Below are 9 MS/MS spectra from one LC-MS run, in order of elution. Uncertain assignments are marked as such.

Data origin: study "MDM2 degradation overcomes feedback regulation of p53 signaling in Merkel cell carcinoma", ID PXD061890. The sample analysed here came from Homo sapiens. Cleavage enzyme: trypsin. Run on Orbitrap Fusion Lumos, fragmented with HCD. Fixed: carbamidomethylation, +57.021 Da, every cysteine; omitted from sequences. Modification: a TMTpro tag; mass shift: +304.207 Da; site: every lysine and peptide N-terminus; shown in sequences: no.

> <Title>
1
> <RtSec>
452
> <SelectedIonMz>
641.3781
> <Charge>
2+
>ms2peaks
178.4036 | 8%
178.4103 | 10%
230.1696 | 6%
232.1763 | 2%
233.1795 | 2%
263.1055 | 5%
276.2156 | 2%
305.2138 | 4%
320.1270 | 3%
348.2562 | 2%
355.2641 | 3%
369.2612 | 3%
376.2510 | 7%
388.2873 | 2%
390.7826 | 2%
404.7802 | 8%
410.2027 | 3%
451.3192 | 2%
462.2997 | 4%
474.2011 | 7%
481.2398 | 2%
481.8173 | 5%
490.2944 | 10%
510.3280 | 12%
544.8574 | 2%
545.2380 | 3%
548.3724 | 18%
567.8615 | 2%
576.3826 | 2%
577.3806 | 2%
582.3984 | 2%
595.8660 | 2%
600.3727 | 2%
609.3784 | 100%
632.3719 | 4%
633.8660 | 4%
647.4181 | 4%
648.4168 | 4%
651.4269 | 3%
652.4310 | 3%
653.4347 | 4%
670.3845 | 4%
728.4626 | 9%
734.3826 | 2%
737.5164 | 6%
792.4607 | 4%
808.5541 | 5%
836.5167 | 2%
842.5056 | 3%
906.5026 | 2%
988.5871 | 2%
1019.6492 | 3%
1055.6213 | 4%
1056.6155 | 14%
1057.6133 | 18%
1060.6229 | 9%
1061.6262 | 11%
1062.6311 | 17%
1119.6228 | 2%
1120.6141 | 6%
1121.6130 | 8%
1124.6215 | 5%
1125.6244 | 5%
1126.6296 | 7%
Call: unassigned

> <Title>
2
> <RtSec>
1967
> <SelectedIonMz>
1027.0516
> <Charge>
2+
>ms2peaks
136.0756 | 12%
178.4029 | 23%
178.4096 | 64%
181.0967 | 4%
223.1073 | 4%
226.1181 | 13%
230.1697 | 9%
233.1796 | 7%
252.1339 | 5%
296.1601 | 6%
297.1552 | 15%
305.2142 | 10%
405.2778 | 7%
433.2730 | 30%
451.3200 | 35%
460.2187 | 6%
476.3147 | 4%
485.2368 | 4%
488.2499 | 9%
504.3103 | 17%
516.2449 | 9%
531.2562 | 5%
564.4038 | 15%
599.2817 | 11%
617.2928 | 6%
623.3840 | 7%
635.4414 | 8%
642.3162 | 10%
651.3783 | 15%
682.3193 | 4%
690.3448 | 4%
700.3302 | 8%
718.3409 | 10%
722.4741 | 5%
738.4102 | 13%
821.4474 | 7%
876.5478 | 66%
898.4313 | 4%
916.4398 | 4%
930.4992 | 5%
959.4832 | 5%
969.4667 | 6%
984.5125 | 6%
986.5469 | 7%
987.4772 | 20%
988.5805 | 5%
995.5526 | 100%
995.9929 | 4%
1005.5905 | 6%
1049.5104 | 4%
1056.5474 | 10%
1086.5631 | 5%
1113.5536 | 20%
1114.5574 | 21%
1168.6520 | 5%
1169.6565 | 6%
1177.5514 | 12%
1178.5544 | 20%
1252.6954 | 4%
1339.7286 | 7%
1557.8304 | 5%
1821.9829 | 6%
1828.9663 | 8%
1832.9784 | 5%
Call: QAFSM[Oxidation]YEPGSALK
Probability: 0.99
Elemental formula: C80[13C]14H147N17[15N]4O27S; Monoisotopic mass: 2052.0847 Da; Error: +1.9 ppm; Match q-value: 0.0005; Organism: Homo sapiens; Order not shown by the fragments: P8-G9
Peak assignments: 876.5478 -> y_6 | 451.3200 -> y_1 | 433.2730 -> b_1 | 1114.5574 -> b_7-CH4SO 13C | 1113.5536 -> b_7-CH4SO | 504.3103 -> b_2 | 564.4038 -> y_2 | 651.3783 -> b_3 | 738.4102 -> b_4 | 136.0756 -> Imm-Y | 1177.5514 -> b_7 | 305.2142 -> intact tag | 635.4414 -> y_3 | 623.3840 -> a_3 | 405.2778 -> a_1 | 821.4474 -> b_5-CH4SO | 1005.5905 -> y_7 | 984.5125 -> b_6-CH4SO | 1169.6565 -> y_8 13C | 722.4741 -> y_4 | 1168.6520 -> y_8 | 476.3147 -> a_2

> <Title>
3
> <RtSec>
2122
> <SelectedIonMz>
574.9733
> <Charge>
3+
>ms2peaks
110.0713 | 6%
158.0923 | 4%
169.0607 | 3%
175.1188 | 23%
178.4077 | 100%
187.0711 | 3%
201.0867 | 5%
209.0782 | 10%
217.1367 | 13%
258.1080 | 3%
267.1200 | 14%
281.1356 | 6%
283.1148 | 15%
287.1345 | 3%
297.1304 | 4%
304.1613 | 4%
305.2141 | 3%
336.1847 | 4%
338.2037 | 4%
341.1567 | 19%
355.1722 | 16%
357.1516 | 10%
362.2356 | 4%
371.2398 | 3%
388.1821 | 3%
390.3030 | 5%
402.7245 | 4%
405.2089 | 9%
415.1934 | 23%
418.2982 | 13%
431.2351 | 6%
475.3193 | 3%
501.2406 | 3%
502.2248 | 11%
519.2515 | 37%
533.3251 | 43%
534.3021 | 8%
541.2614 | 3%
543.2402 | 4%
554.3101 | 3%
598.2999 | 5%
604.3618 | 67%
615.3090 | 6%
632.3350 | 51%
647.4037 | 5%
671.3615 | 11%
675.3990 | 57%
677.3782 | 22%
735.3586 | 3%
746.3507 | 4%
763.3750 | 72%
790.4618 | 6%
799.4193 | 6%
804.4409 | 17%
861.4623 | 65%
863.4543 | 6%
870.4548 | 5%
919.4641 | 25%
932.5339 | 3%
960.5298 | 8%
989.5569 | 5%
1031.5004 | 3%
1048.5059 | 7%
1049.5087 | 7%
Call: IDAAEGVMLNTER
Probability: 0.99
Elemental formula: C66[13C]7H124N18[15N]2O25S; Monoisotopic mass: 1721.8943 Da; Error: +2.2 ppm; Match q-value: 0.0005; Organism: Homo sapiens; Order not shown by the fragments: none
Peak assignments: 763.3750 -> y_6 | 604.3618 -> b_3 | 861.4623 -> b_6 | 675.3990 -> b_4 | 632.3350 -> y_5 | 533.3251 -> b_2 | 519.2515 -> y_4 | 919.4641 -> y_8 | 175.1188 -> y_1 | 804.4409 -> b_5 | 418.2982 -> b_1 | 502.2248 -> y_4-NH3 | 405.2089 -> y_3 | 960.5298 -> b_7 | 1049.5087 -> y_9 13C | 1048.5059 -> y_9 | 615.3090 -> y_5-NH3 | 647.4037 -> a_4 | 201.0867 -> internal AE | 390.3030 -> a_1 | 746.3507 -> y_6-NH3 | 158.0923 -> y_1-NH3 | 304.1613 -> y_2 | 932.5339 -> a_7 | 305.2141 -> intact tag | 287.1345 -> y_2-NH3 | 187.0711 -> internal DA | 501.2406 -> y_4-H2O | 258.1080 -> internal DAA | 388.1821 -> y_3-NH3

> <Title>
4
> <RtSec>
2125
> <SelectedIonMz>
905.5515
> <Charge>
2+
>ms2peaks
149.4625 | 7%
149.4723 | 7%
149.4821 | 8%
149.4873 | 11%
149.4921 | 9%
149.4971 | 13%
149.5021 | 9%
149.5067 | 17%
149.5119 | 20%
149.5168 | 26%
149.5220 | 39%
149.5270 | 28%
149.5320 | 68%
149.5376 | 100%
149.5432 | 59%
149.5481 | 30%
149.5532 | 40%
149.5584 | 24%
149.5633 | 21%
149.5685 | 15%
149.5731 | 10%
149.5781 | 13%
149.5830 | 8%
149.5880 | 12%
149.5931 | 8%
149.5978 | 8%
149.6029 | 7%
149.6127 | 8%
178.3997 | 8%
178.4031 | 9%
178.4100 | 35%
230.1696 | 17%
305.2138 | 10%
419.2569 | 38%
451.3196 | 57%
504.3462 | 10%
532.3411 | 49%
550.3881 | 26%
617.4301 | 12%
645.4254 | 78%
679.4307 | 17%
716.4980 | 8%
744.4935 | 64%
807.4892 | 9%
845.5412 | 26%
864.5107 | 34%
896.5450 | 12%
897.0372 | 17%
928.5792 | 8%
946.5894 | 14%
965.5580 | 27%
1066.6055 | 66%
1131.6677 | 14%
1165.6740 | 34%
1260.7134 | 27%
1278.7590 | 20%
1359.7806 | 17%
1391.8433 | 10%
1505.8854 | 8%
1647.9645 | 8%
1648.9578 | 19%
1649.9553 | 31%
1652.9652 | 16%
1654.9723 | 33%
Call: NLLVTTGQEVK
Probability: 0.99
Elemental formula: C68[13C]14H142N16[15N]4O24; Monoisotopic mass: 1809.0857 Da; Error: +1.5 ppm; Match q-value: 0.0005; Organism: Homo sapiens; Order not shown by the fragments: none
Peak assignments: 645.4254 -> b_3 | 1066.6055 -> y_7 | 744.4935 -> b_4 | 451.3196 -> y_1 | 532.3411 -> b_2 | 419.2569 -> b_1 | 1165.6740 -> y_8 | 864.5107 -> y_5 | 965.5580 -> y_6 | 1260.7134 -> b_9 | 550.3881 -> y_2 | 845.5412 -> b_5 | 1278.7590 -> y_9 | 1359.7806 -> b_10 | 679.4307 -> y_3 | 897.0372 -> prec-NH3^2+ | 1131.6677 -> b_8 | 946.5894 -> b_6 | 617.4301 -> a_3 | 896.5450 -> prec-H2O^2+ | 305.2138 -> intact tag | 504.3462 -> a_2 | 1391.8433 -> y_10 | 807.4892 -> y_4 | 928.5792 -> b_6-H2O | 716.4980 -> a_4

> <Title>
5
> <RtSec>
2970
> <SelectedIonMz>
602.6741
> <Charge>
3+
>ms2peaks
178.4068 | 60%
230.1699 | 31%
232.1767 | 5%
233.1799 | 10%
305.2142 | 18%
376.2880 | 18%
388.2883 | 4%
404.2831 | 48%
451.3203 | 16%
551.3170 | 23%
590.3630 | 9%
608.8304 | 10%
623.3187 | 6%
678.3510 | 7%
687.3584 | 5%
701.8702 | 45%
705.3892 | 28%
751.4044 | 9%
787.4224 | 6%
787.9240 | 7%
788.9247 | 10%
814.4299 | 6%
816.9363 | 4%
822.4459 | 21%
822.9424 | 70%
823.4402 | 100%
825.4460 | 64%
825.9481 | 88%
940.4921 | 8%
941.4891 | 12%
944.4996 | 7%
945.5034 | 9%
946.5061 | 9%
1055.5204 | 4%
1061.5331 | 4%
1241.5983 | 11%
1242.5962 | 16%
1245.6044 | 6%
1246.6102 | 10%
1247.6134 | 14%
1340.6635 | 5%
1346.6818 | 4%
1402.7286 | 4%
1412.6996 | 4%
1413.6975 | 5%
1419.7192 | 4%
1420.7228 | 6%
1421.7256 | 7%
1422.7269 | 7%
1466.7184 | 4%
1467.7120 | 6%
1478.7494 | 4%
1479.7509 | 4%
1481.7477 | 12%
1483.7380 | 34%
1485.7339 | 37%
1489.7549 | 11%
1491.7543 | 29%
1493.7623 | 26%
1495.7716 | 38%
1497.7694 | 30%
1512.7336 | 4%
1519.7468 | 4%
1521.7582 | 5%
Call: VWDIVGTELK plus a potassium ion in place of a proton (+37.956 Da), site not determined
Probability: 0.90
Organism: Homo sapiens
Peak assignments: 404.2831 -> b_1 | 701.8702 -> y_9^2+ | 705.3892 -> b_3 | 551.3170 -> y_7^2+ | 305.2142 -> intact tag | 376.2880 -> a_1 | 451.3203 -> y_1 | 608.8304 -> y_8^2+ | 590.3630 -> b_2 | 1402.7286 -> y_9

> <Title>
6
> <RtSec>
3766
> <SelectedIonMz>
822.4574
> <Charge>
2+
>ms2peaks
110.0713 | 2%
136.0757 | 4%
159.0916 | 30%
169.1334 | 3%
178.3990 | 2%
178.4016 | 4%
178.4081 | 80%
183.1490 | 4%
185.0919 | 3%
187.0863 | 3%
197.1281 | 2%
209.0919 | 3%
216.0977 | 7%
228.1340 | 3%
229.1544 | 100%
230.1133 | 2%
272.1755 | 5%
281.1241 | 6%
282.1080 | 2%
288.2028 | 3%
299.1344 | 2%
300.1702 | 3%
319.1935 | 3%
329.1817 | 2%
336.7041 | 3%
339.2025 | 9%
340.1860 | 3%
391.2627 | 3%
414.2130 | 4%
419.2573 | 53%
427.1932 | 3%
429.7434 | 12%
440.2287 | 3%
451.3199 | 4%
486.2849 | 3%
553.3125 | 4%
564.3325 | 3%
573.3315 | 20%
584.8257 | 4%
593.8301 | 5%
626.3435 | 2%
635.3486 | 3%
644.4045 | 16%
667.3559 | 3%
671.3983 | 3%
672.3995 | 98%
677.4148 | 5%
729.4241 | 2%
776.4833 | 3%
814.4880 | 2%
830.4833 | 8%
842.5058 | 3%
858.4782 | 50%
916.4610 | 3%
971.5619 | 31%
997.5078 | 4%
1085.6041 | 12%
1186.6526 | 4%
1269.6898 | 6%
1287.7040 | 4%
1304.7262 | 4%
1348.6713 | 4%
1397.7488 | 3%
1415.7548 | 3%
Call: NPGVWLNTTQPL
Probability: 0.99
Elemental formula: C69[13C]7H119N17[15N]2O21; Monoisotopic mass: 1642.9003 Da; Error: -0.1 ppm; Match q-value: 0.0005; Organism: Homo sapiens; Order not shown by the fragments: P2-G3, P11-L12
Peak assignments: 229.1544 -> y_2 | 672.3995 -> b_4 | 419.2573 -> b_1 | 858.4782 -> b_5 | 971.5619 -> b_6 | 159.0916 -> Imm-W | 573.3315 -> b_3 | 644.4045 -> a_4 | 1085.6041 -> b_7 | 339.2025 -> y_3-H2O | 830.4833 -> a_5 | 216.0977 -> internal NT | 1269.6898 -> b_9-H2O | 272.1755 -> internal WL-CO | 1287.7040 -> b_9 | 553.3125 -> internal PGVWL | 414.2130 -> internal WLN | 1186.6526 -> b_8 | 300.1702 -> internal WL | 667.3559 -> internal PGVWLN | 391.2627 -> a_1 | 228.1340 -> internal LN | 440.2287 -> internal PGVW | 1397.7488 -> b_10-H2O | 1415.7548 -> b_10 | 340.1860 -> y_3-NH3 | 230.1133 -> internal TQ | 329.1817 -> internal LNT

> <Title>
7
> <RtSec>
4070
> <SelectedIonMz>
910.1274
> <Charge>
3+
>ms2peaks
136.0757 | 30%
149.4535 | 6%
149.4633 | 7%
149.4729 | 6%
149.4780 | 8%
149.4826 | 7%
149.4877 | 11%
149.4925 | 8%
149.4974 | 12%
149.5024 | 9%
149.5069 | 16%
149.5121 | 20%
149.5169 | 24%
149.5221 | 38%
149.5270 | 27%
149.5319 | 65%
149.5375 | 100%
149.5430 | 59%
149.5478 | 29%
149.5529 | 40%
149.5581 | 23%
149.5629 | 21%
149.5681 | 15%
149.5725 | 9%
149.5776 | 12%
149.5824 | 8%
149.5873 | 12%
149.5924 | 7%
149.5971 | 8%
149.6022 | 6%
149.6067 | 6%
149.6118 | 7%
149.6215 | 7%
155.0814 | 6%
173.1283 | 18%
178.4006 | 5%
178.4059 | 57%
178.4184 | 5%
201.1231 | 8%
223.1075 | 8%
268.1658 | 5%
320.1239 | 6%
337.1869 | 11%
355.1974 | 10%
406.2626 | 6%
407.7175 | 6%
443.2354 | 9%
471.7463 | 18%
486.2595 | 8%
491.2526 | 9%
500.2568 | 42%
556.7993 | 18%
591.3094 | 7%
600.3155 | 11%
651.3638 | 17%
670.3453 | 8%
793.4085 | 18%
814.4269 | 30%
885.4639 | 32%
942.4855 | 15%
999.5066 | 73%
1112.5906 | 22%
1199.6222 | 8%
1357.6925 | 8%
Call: TTSGYAGGLSSAYGGLTSPGLSYSLG
Probability: 0.90
Elemental formula: C114[13C]7H187N27[15N]2O42; Monoisotopic mass: 2727.3564 Da; Error: +1.5 ppm; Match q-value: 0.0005; Organism: Homo sapiens; Order not shown by the fragments: T2-G4, S11-A12, Y13-S18, P19-G26
Peak assignments: 999.5066 -> b_8 | 885.4639 -> b_6 | 814.4269 -> b_5 | 136.0757 -> Imm-Y | 1112.5906 -> b_9 | 793.4085 -> y_8 | 651.3638 -> b_4 | 942.4855 -> b_7 | 355.1974 -> internal SPGL | 1199.6222 -> b_10 | 1357.6925 -> b_12 | 406.2626 -> b_1 | 268.1658 -> internal PGL

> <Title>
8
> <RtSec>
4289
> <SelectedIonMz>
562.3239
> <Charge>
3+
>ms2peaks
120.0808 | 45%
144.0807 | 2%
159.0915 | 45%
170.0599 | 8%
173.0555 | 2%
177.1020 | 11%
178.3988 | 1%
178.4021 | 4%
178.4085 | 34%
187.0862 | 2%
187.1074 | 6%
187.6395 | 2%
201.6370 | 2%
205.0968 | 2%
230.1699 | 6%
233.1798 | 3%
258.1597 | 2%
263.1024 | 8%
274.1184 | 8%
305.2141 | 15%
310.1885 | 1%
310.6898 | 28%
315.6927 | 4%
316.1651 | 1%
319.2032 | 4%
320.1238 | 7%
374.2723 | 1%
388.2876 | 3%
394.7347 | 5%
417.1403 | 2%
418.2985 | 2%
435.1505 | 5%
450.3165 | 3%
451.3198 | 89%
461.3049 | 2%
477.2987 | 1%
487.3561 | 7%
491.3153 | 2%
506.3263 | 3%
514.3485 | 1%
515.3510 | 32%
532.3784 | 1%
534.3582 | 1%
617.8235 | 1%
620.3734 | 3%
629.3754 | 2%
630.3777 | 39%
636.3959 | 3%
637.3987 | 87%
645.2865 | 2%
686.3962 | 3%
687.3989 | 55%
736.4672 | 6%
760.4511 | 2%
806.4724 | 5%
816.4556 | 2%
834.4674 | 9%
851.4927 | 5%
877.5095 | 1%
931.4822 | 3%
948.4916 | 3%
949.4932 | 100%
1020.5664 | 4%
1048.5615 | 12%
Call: PLDGFDVWK
Probability: 0.99
Elemental formula: C68[13C]14H123N13[15N]4O20; Monoisotopic mass: 1683.9481 Da; Error: +1.0 ppm; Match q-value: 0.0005; Organism: Homo sapiens; Order not shown by the fragments: P1-L2
Peak assignments: 949.4932 -> b_6 | 451.3198 -> y_1 | 637.3987 -> y_2 | 687.3989 -> b_4 | 159.0915 -> Imm-W | 120.0808 -> Imm-F | 630.3777 -> b_3 | 515.3510 -> b_2 | 310.6898 -> y_2-NH3^2+ | 305.2141 -> intact tag | 1048.5615 -> b_7 | 177.1020 -> internal GF-CO | 834.4674 -> b_5 | 263.1024 -> internal FD | 320.1238 -> internal DGF | 487.3561 -> a_2 | 736.4672 -> y_3 | 435.1505 -> internal DGFD | 806.4724 -> a_5 | 851.4927 -> y_4 | 319.2032 -> y_2^2+ | 1020.5664 -> a_7 | 931.4822 -> b_6-H2O | 620.3734 -> y_2-NH3 | 205.0968 -> internal GF | 173.0555 -> internal DG | 816.4556 -> b_5-H2O | 374.2723 -> a_1

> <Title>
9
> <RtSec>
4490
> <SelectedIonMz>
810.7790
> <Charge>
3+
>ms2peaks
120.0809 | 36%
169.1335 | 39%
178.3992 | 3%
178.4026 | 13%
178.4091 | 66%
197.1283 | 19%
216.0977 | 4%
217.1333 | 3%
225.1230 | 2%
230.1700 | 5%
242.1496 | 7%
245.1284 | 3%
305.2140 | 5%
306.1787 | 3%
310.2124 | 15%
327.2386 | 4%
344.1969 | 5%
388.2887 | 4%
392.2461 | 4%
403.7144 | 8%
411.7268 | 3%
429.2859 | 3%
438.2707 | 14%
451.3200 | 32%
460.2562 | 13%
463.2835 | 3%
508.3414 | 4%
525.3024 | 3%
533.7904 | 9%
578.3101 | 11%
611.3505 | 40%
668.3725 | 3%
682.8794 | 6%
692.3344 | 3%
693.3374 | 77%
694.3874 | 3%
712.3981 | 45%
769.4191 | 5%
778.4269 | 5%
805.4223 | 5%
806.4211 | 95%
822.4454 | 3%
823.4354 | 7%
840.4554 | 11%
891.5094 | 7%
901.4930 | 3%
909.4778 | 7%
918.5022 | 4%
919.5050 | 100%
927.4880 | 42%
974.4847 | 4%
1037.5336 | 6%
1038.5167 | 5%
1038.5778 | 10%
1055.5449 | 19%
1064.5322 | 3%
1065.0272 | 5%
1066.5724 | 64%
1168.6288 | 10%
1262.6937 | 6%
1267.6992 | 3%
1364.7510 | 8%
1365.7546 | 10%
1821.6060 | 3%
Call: SADDILFPVLQSQTCK
Probability: 0.99
Elemental formula: C95[13C]14H178N22[15N]4O33S; Monoisotopic mass: 2429.3121 Da; Error: +1.2 ppm; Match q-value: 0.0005; Organism: Homo sapiens; Order not shown by the fragments: none
Peak assignments: 919.5050 -> b_6 | 806.4211 -> b_5 | 693.3374 -> b_4 | 1066.5724 -> b_7 | 712.3981 -> y_3 | 927.4880 -> y_5 | 611.3505 -> y_2 | 169.1335 -> internal PV-CO | 120.0809 -> Imm-F | 451.3200 -> y_1 | 197.1283 -> internal PV | 1055.5449 -> y_6 | 310.2124 -> internal PVL | 438.2707 -> internal PVLQ | 840.4554 -> y_4 | 578.3101 -> b_3 | 1168.6288 -> y_7 | 1038.5778 -> a_7 | 1365.7546 -> y_9 13C | 1364.7510 -> y_9 | 823.4354 -> y_4-NH3 | 242.1496 -> internal LQ | 909.4778 -> y_5-H2O | 891.5094 -> a_6 | 1262.6937 -> b_9 | 682.8794 -> y_9^2+ | 1037.5336 -> y_6-H2O | 344.1969 -> internal FPV | 778.4269 -> a_5 | 305.2140 -> intact tag | 1038.5167 -> y_6-NH3 | 216.0977 -> internal QS | 392.2461 -> b_1 | 918.5022 -> y_13-NH3^2+ | 463.2835 -> b_2 | 525.3024 -> internal PVLQS | 1267.6992 -> y_8 | 901.4930 -> b_6-H2O | 822.4454 -> y_4-H2O | 217.1333 -> internal FP-CO | 306.1787 -> y_2^2+ | 411.7268 -> y_4-H2O^2+ | 245.1284 -> internal FP | 694.3874 -> y_3-H2O